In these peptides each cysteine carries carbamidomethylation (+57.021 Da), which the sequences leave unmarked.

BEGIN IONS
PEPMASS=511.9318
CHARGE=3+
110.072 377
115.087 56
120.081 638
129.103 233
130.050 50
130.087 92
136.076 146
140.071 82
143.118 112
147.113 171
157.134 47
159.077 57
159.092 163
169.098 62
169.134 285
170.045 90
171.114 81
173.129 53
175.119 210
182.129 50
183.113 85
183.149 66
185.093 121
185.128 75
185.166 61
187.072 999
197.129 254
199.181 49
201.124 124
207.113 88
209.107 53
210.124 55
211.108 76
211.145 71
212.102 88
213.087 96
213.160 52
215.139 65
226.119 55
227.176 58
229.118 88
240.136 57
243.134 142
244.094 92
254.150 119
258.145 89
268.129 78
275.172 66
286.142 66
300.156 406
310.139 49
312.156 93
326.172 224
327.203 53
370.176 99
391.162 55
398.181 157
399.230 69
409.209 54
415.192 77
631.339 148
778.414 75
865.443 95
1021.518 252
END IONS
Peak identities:
ion	m/z
y1	147.113
y2	275.172
y5	631.339
y6	778.414
y7	865.443
y1-H2O	129.103
y1-NH3	130.087
y2-NH3	258.145
b2-H2O	213.087
b3-H2O	310.139
b4-H2O	409.209
a3	300.156
int. PVE	326.172
int. FDQ	391.162
Imm-F	120.081
Leading candidate: ETPVELSFDQIQK, 0.90
Elemental formula: C68H108N16O24
Calculated monoisotopic mass: 1532.7722 Da
Mass error: +0.9 ppm
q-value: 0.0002
Protein: Transcription termination/antitermination protein NusG (nusG, A0ABY3Z3M6)
Location: 286-298
Species: Streptomyces rimosus
Measured neutral mass: 1532.774 Da
Stretches of unproven order: E1-L6, D9-I11

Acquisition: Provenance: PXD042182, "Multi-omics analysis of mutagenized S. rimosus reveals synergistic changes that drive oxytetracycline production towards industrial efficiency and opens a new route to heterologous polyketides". Derived from Streptomyces rimosus subsp. rimosus. Sample details: material: cells. Digestion was done with trypsin. Acquisition instrument: Q Exactive HF. Where isotope peaks gave a fragment's charge, it was converted to its singly charged m/z.